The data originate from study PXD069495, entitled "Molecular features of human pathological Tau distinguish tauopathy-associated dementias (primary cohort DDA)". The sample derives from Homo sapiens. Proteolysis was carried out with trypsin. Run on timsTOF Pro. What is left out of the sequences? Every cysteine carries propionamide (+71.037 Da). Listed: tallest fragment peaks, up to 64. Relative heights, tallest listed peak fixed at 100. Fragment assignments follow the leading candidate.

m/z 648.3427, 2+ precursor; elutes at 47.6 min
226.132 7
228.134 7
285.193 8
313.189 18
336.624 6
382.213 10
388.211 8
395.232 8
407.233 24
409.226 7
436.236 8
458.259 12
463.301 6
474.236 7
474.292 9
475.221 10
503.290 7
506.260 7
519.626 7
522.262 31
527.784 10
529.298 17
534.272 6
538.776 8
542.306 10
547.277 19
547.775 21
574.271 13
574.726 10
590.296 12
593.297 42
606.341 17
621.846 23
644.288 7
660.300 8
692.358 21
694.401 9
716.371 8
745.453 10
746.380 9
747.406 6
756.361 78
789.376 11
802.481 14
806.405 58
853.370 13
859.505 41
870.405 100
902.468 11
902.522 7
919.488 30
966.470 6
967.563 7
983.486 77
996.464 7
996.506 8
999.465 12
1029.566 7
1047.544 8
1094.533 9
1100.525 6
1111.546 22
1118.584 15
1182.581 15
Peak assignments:
228.13	int. LN
285.19	a3
313.19	b3
407.23	y3
458.26	y4-CH4SO
522.26	y4
529.30	y5-CH4SO
547.28	y9-H2O++
547.78	y9-H2O++ 13C
593.30	y5
692.36	y6-CH4SO
756.36	y6
806.41	y7-CH4SO
853.37	y7-NH3
870.41	y7
919.49	y8-CH4SO
966.47	y8-NH3
983.49	y8
1047.54	y9-CH4SO
1111.55	y9
1118.58	y10-CH4SO
1182.58	y10
Possible identities:
- IAQLNYADM(+15.99)LK (high)
Mods: oxidation on M9 | Molecular formula: C57H94N14O18S | Precursor mass error: +9.0 ppm | Intensity explained: 61% | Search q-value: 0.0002 | Order taken from the database: M9-K11